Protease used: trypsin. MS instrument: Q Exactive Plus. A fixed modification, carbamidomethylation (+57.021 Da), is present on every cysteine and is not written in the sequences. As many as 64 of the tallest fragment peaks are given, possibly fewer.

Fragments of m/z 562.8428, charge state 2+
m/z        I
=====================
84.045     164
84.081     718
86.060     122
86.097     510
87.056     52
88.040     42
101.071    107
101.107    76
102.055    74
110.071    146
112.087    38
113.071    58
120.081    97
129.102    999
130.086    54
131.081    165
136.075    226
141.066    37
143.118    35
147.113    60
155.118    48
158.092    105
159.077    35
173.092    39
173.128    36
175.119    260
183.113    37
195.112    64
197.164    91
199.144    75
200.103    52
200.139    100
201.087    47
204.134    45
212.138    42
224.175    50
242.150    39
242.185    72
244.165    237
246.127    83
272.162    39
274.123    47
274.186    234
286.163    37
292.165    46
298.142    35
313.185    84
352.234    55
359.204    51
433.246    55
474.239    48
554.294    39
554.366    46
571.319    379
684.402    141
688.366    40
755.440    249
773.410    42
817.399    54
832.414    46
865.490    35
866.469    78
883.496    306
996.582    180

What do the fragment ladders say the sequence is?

The precursor at m/z 562.8428, charge 2+, has a neutral mass of 1123.671 Da.

Take water plus a proton (19.018) as the start and read the y series from the C-terminus:
y1 175.119: +156.101 = R
y2 274.186: +99.067 = V
y ion 571.319: +297.133 = a gap, left open
y ion 684.402: +113.083 = L/I
y ion 755.440: +71.038 = A
y ion 883.496: +128.056 = Q
y ion 996.582: +113.086 = L/I
From the last y ion up to MH+: 128.10 = K

b series, N-terminal residue first, counted from a proton (1.007):
b2 242.185: +241.178 = possibly K + L/I (order not shown)
b ion 554.366: +312.181 = a gap, left open

Putting the steps together: KLQAL{297.133}VR. This is not a full sequence. Any L could be I.

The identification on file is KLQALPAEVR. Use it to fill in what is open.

- PAE: calculated 297.132, observed 297.133
The whole peptide comes to 1123.671 Da, against 1123.671 measured.

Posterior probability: 99%
Fragment assignments:
y1: 175.12
y2: 274.19
y5: 571.32
y5++: 286.16
y6: 684.40
y7: 755.44
y8: 883.50
y9: 996.58
b2: 242.19
b5: 554.37
y1-NH3: 158.09
y5-NH3: 554.29
y8-H2O: 865.49
y8-NH3: 866.47
y8-H2O++: 433.25
b2-H2O: 224.18
b3-H2O: 352.23
a1: 101.11
internal LQA: 313.19
imm. E-H2O: 84.05
imm. K-NH3: 84.08
imm. L/I: 86.10
imm. Q: 101.07
imm. E: 102.06
imm. R-NH3: 112.09